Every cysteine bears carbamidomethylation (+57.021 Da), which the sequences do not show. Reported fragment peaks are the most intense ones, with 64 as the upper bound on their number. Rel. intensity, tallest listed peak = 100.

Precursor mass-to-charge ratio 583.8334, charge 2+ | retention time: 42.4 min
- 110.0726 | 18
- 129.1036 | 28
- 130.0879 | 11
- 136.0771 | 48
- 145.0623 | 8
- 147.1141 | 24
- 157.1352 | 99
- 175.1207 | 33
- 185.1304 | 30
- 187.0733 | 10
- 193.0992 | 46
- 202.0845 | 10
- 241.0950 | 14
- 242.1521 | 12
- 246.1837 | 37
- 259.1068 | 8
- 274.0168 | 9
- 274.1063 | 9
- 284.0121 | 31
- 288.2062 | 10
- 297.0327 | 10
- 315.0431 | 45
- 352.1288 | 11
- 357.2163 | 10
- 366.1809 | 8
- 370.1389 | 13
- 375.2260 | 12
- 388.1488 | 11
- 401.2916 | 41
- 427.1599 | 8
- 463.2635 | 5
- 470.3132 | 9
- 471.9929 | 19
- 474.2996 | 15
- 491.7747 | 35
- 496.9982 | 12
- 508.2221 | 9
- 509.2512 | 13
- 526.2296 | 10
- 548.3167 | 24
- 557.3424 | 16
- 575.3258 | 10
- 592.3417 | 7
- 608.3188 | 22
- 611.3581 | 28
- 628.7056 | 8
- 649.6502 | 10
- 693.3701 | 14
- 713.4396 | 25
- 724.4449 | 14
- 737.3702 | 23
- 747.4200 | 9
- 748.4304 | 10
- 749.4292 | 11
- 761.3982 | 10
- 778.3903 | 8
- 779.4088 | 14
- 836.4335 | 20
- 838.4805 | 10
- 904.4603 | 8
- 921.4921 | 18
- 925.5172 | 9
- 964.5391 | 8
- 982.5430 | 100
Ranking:
1) ALGSNLHVEVK [0.99]
Modifications: none
Error: +5.8 ppm
Intensity explained: 51%
Bond coverage: 10 of 10
Protein: Butyrophilin subfamily 3 member A2 (BTN3A2, P78410)
Position in protein: 145-155
Protein's organism: Homo sapiens
Fragment ions: y9 (982.5430) | a2 (157.1352) | y2 (246.1837) | y9^2 (491.7747) | b2 (185.1304) | y5 (611.3581) | y1-H2O (129.1036) | y1 (147.1141) | y10^2 (548.3167) | b9 (921.4921) | immonium H (110.0726) | y4 (474.2996) | b7 (693.3701) | int(GSN-H2O) (241.0950) | y6 (724.4449) | b3 (242.1521) | y3 (375.2260) | y1-NH3 (130.0879) | y7 (838.4805) | int(SN) (202.0845) | p-NH3^2 (575.3258) | y3-H2O (357.2163) | y8 (925.5172) | int(GSN) (259.1068) | int(HVE) (366.1809) | y9-H2O (964.5391) | b9-NH3 (904.4603) | int(GS) (145.0623) | y8^2 (463.2635)

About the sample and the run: Taxon: Homo sapiens. Peptides were fragmented with HCD.